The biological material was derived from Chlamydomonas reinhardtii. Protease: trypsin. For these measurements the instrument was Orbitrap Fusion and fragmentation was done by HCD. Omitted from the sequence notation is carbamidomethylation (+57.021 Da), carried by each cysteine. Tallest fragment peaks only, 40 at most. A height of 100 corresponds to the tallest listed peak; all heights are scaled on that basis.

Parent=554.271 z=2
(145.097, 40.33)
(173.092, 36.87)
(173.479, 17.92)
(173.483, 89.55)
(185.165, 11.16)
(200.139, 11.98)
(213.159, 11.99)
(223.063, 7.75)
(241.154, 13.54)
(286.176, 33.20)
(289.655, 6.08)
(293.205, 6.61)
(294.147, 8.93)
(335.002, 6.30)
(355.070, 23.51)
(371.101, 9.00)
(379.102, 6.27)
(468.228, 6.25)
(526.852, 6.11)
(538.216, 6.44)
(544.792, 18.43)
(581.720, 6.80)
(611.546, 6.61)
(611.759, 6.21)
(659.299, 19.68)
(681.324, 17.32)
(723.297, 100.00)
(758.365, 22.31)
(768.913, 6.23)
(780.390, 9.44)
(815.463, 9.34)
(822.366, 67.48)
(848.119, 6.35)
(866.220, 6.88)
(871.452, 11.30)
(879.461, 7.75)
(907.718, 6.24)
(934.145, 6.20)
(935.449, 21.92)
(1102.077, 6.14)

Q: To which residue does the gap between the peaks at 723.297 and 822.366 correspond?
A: The spacing of 99.069 matches valine (V), whose residue mass is 99.068.

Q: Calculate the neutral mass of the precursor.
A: The expression (m/z − 1.00728) × 2 evaluates to 1106.527 Da.

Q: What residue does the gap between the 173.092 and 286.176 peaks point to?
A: Gap of 113.084 observed, consistent with residue mass 113.084 for leucine or isoleucine (L/I).

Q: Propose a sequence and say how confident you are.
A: TAIVGQDEM(ox)K
Confidence: 0.99

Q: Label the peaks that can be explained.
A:
294.147: y2 +M(ox)K
538.216: y4 +DE
723.297: y6 +GQ
822.366: y7 +V
935.449: y8 +I
468.228: y8++
173.092: b2 +TA
286.176: b3 +I
659.299: y6-CH4SO
758.365: y7-CH4SO
871.452: y8-CH4SO
145.097: a2
185.165: int. IV-CO
213.159: int. IV